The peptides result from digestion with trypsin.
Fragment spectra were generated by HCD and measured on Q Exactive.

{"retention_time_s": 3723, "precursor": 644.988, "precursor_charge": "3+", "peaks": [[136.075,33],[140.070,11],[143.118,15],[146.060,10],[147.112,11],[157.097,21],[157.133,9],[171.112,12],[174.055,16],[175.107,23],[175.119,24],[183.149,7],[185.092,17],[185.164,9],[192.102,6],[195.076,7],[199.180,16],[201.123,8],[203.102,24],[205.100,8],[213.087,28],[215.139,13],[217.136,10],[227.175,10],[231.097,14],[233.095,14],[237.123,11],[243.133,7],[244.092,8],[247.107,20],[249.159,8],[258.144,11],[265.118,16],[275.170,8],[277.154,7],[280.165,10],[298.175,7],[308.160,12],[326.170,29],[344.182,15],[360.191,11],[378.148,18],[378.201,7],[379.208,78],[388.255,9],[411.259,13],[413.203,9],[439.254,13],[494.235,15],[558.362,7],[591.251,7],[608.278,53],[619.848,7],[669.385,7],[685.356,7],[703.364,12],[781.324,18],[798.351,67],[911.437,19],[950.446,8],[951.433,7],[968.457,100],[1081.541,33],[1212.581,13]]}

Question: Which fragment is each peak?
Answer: 968.46 = y(8) | 379.21 = y(3) | 798.35 = y(6) | 608.28 = y(5) | 1081.54 = y(9) | 136.08 = immonium Y | 326.17 = b(3)-H2O | 213.09 = b(2)-H2O | 175.12 = y(1) | 203.10 = a(2) | 247.11 = internal YT-H2O | 911.44 = y(7) | 781.32 = y(6)-NH3 | 199.18 = internal LI-CO | 265.12 = internal YT | 344.18 = b(3) | 143.12 = internal LG-CO | 494.24 = y(4) | 231.10 = b(2) | 233.10 = internal TM | 439.25 = b(4)-H2O | 215.14 = internal TL | 1212.58 = y(10) | 171.11 = internal LG | 703.36 = b(6)-H2O | 360.19 = internal IYT-H2O | 237.12 = internal YT-CO | 227.18 = internal LI | 950.45 = y(8)-H2O | 249.16 = internal IY-CO | 205.10 = internal TM-CO | 277.15 = internal IY | 591.25 = y(5)-NH3 | 951.43 = y(8)-NH3 | 378.20 = internal IYT

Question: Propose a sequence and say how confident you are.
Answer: ETLIYTMLGLW(+3.99)NDGFR (0.90)

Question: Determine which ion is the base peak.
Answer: That peak, m/z 968.457, is y(8): the last 8 residues (GLWNDGFR), charge 1+.

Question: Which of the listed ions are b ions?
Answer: b2 and b3.